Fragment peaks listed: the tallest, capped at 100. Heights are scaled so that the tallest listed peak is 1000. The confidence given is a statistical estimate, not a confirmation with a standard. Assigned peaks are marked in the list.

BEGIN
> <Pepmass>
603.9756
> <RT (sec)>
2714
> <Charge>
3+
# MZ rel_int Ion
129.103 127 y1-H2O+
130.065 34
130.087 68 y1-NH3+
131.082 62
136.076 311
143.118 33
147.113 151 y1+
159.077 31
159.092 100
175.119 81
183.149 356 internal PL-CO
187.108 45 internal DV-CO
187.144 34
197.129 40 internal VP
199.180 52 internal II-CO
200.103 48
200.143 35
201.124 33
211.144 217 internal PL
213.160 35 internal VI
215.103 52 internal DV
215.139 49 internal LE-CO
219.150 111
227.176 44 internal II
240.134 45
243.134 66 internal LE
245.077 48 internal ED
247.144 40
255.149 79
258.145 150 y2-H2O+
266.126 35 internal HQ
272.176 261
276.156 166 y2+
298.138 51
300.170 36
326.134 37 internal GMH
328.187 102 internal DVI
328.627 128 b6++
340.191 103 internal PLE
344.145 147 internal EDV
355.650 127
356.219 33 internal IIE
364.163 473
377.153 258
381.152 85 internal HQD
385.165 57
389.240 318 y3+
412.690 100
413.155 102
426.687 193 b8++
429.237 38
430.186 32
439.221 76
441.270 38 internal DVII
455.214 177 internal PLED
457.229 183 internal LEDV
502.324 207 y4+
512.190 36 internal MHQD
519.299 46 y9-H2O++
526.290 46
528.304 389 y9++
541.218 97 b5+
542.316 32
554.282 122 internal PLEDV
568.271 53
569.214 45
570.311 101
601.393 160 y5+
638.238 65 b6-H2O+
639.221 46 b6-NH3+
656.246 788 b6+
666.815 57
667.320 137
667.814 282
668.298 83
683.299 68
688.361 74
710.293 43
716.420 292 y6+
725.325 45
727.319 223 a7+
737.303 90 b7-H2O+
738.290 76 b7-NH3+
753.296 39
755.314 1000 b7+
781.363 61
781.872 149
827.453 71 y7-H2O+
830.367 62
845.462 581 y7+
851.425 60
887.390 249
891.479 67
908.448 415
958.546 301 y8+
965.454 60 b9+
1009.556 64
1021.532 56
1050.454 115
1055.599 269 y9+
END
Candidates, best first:
  SGMHQDVPLEDVIIEK (confident, 99%)
Molecular formula: C78H128N20O27S
Precursor mass error: +3.9 ppm
Likely interfering peptide: WIGYGEDLVR [z=2] - y1+ (175.12) | b2+ (300.17) | y6+ (688.36) | y7+ (851.43) | y8+ (908.45) | y9+ (1021.53)

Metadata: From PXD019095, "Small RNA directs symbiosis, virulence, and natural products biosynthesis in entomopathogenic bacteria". The sample was obtained from Photorhabdus laumondii. Proteins were digested with trypsin. Instrument used: Q Exactive.